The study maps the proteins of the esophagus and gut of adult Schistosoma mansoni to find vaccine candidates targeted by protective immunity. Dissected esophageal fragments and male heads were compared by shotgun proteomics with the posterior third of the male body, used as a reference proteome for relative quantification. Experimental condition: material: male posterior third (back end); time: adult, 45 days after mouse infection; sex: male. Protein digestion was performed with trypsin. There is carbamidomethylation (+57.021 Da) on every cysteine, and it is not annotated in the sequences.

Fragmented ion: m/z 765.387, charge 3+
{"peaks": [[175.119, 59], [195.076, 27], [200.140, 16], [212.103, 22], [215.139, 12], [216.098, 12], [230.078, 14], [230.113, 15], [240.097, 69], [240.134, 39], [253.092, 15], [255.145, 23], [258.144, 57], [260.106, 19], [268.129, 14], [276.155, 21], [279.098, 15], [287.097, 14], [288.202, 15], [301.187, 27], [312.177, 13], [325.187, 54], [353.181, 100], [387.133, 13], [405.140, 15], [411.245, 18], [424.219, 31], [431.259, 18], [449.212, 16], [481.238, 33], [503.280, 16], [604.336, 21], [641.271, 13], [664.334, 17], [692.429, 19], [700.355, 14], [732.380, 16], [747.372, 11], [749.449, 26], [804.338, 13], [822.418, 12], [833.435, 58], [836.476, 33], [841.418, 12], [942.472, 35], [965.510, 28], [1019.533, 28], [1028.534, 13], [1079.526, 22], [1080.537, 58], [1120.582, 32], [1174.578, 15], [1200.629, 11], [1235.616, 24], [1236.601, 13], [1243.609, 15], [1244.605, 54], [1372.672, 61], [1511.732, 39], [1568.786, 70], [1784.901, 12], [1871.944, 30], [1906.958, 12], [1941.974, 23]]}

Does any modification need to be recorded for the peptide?
Yes, as follows: cyclisation to pyroglutamate on the N-terminus.

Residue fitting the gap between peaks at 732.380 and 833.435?
The gap is 101.055, which matches threonine (T), residue mass 101.048.

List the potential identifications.
* [Gln->pyro-Glu]-QQIASSKPVHDTSVTQTNIEK - fairly confident

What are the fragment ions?
276.155  y2
503.280  y4
732.380  y6
833.435  y7
1019.533  y9
1120.582  y10
1235.616  y11
1372.672  y12
1568.786  y14
1941.974  y18
240.097  b2
353.181  b3
424.219  b4
1174.578  b11
258.144  y2-H2O
212.103  a2
325.187  a3
216.098  int. TN
230.113  int. TQ
253.092  int. HD
449.212  int. PVHD

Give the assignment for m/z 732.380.
m/z 732.380 is identified as y6, representing the last 6 residues (QTNIEK), charge 1+.

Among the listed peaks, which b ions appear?
b2, b3, b4 and b11.

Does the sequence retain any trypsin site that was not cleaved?
No.